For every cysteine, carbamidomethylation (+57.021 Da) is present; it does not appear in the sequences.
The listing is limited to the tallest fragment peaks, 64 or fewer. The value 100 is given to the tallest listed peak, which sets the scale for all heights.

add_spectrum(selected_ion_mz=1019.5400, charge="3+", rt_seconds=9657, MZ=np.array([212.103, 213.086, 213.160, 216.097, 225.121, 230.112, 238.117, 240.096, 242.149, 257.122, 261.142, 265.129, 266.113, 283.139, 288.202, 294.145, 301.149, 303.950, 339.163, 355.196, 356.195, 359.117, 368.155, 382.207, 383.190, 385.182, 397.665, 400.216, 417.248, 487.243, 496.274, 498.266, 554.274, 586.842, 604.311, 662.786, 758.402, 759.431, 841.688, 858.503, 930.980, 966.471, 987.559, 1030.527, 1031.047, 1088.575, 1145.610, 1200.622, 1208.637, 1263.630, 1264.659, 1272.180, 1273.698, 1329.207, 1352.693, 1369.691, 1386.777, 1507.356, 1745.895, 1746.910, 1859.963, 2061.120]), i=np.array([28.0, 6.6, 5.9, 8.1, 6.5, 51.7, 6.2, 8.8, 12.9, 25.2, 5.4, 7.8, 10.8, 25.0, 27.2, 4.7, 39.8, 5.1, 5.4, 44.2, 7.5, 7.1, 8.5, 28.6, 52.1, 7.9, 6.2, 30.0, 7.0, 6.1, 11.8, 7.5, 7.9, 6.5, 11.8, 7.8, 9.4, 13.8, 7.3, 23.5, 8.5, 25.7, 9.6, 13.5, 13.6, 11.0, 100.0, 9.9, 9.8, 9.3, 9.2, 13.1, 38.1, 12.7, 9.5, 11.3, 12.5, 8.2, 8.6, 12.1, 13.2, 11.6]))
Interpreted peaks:
288.202: y2 +LR
417.248: y3 +E
759.431: y6 +QLT
858.503: y7 +V
987.559: y8 +E
1088.575: y9 +T
1145.610: y10 +G
1273.698: y11 +K
1386.777: y12 +L
1745.895: y15 +TEE
930.980: y16++ +N(deam)
1031.047: y18++ +TV
1208.637: y21++ +QQV
1329.207: y23++ +LQ
230.112: b2 +QT
301.149: b3 +A
400.216: b4 +V
1263.630: y22-H2O++
212.103: b2-H2O
213.086: b2-NH3
283.139: b3-H2O
382.207: b4-H2O
383.190: b4-NH3
496.274: b5-NH3
213.160: int. VL
242.149: int. LQ
257.122: int. QQ
385.182: int. QQQ
498.266: int. LQQQ
1746.910: y15 iso1
Assignment: QTAVLQQQVTVN(deam)TEELKGTEVQLTELR, doubtful; alternatively QTAVLQQ(deam)QVTVNTEELKGTEVQLTELR, doubtful; alternatively QTAVLQQQ(deam)VTVNTEELKGTEVQLTELR, doubtful; alternatively QTAVLQ(deam)QQVTVNTEELKGTEVQLTELR, doubtful
Localization is not certain.
Organism: Homo sapiens
Observed mass: 3055.598 Da

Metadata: Biological source: Homo sapiens. Recorded for this sample: material: colon mucosa biopsy (sigmoid); clinical group: ulcerative colitis (non-inflamed tissue); method: nanoLC C18, Q Exactive Plus, positive DDA, label-free. Cleavage enzyme: trypsin. For these spectra the fragmentation method was HCD.